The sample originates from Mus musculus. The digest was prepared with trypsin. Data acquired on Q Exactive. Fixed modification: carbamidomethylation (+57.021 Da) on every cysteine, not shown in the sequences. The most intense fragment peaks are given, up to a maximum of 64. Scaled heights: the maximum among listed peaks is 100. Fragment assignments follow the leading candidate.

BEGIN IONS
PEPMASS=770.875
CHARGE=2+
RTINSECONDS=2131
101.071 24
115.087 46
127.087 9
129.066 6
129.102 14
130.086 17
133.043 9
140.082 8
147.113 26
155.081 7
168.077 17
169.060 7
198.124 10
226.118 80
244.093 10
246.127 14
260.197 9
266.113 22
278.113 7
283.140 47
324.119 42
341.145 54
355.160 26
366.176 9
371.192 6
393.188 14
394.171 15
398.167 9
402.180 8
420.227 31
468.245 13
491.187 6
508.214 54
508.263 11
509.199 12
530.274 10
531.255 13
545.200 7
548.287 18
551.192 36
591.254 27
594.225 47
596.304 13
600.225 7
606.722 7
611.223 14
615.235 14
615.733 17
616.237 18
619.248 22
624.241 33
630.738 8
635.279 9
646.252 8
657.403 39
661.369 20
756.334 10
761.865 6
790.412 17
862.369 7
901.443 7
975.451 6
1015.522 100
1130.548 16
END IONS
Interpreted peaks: 147.11 [y1 +K]; 260.20 [y2 +I]; 420.23 [y3 +C]; 548.29 [y4 +Q]; 661.37 [y5 +L]; 790.41 [y6 +E]; 1015.52 [y8 +PQ]; 508.26 [y8^2]; 1130.55 [y9 +D]; 283.14 [b3 +QGP]; 129.10 [y1-H2O]; 130.09 [y1-NH3]; 530.27 [y4-H2O]; 531.26 [y4-NH3]; 901.44 [y7-NH3]; 168.08 [b2-H2O]; 169.06 [b2-NH3]; 266.11 [b3-NH3]; 393.19 [b4-H2O]; 394.17 [b4-NH3]; 508.21 [b5-H2O]; 509.20 [b5-NH3]; 862.37 [b8-H2O]; 975.45 [b9-H2O]; 101.07 [a1]; 761.87 [prec-H2O^2]; 127.09 [internal GP-CO]; 155.08 [internal GP]; 198.12 [internal PQ-CO]; 226.12 [internal PQ]; 244.09 [internal QD]; 341.15 [internal PQD]; 355.16 [internal PQE]; 371.19 [internal QEL]; 398.17 [internal GPQD]; 402.18 [internal LQC]; 468.25 [internal PQEL]; 596.30 [internal PQELQ]; 756.33 [internal PQELQC]; 133.04 [imm. C(cam)]
Sequences that fit:
1. QGPQDPQELQCIK: very strong, 99%
Bond coverage: 9 of 12 | From protein: Retinoic acid receptor responder protein 2 (Rarres2, Q9DD06) | Protein positions: 124-136 | Organism: Mus musculus | Precursor neutral mass: 1539.735 Da